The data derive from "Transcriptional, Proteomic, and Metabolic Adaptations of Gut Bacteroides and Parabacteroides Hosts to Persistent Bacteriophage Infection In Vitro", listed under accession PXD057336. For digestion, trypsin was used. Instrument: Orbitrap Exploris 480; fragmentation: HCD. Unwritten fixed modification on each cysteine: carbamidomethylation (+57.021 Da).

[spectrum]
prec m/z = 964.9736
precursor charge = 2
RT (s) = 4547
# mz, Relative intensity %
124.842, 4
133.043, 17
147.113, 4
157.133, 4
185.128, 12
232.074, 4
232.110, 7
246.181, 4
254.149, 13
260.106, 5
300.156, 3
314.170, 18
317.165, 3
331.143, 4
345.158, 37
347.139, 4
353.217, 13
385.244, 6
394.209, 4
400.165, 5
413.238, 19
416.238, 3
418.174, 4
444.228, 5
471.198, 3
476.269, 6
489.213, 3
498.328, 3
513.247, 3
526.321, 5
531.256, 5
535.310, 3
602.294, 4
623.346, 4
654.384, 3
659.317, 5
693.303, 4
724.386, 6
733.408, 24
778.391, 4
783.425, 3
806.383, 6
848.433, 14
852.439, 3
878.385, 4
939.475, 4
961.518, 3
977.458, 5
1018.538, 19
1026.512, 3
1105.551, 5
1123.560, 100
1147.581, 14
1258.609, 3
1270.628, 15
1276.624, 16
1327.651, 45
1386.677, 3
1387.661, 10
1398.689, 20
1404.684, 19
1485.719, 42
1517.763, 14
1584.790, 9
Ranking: {"IACVSAGFPSSQTFTEVK": 0.99}
Elemental formula: C85H133N21O28S | Monoisotopic mass: 1927.9350 Da | Precursor mass error: -1.2 ppm | Share of listed intensity explained: 60% | Bonds covered: 14 of 17 | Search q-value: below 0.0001 | Observed mass: 1927.933 Da
Labelled peaks:
m/z 133.043: imm C(cam)
m/z 147.113: y1
m/z 157.133: a2
m/z 185.128: b2
m/z 232.074: internal AC
m/z 232.110: internal CV-CO
m/z 246.181: y2
m/z 260.106: internal CV
m/z 317.165: a3
m/z 331.143: internal ACV
m/z 345.158: b3
m/z 347.139: internal CVS
m/z 418.174: internal ACVS
m/z 444.228: b4
m/z 476.269: y4
m/z 513.247: b5-H2O
m/z 531.256: b5
m/z 602.294: b6
m/z 659.317: b7
m/z 724.386: y6
m/z 778.391: a8
m/z 806.383: b8
m/z 852.439: y7
m/z 939.475: y8
m/z 1026.512: y9
m/z 1105.551: y10-H2O
m/z 1123.560: y10
m/z 1270.628: y11
m/z 1327.651: y12
m/z 1398.689: y13
m/z 1485.719: y14
m/z 1584.790: y15
Probable co-eluting peptide: LAEVIQEEGIDPTSTSLK, charge 2, m/z 965.50; its peaks: b3 314.170, b4 413.238, b5 526.321, y5 535.310, b6 654.384, y7 733.408, b7 783.425, y8 848.433, y9 961.518, y10 1018.538, y11 1147.581, y12 1276.624, y13 1404.684, y14 1517.763